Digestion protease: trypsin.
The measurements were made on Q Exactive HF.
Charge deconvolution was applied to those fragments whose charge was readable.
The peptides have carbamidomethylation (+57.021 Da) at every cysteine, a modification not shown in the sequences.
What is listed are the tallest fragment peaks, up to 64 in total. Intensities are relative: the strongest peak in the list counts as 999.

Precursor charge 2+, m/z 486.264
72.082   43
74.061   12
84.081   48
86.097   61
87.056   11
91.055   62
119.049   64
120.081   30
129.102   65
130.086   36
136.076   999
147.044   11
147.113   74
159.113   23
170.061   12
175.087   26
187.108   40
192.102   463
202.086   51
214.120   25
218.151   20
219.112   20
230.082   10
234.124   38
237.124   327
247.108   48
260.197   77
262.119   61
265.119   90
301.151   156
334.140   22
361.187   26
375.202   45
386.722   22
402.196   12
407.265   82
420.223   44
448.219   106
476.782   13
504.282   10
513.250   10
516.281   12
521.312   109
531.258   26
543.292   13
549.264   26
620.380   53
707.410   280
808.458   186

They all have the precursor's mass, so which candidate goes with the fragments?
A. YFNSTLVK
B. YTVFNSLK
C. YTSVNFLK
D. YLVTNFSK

C (YTSVNFLK). Per candidate, the matched b and y ions number 2 for A, 5 for B, 8 for C and 2 for D.

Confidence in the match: firm
Peaks accounted for:
136.076: imm(Y)
237.124: a_2
707.410: y_6
808.458: y_7
301.151: SVN internal
521.312: y_4
448.219: SVNF internal
265.119: b_2
407.265: y_3
260.197: y_2
147.113: y_1
129.102: y_1-18
86.097: imm(L/I)
262.119: NF internal
620.380: y_5
247.108: b_2-18
84.081: imm(K-17)
375.202: NFL internal
72.082: imm(V)
187.108: SV internal
234.124: NF-28 internal
130.086: y_1-17
120.081: imm(F)
361.187: VNF internal
214.120: VN internal
159.113: SV-28 internal
334.140: b_3-18
74.061: imm(T)
87.056: imm(N)
504.282: y_4-17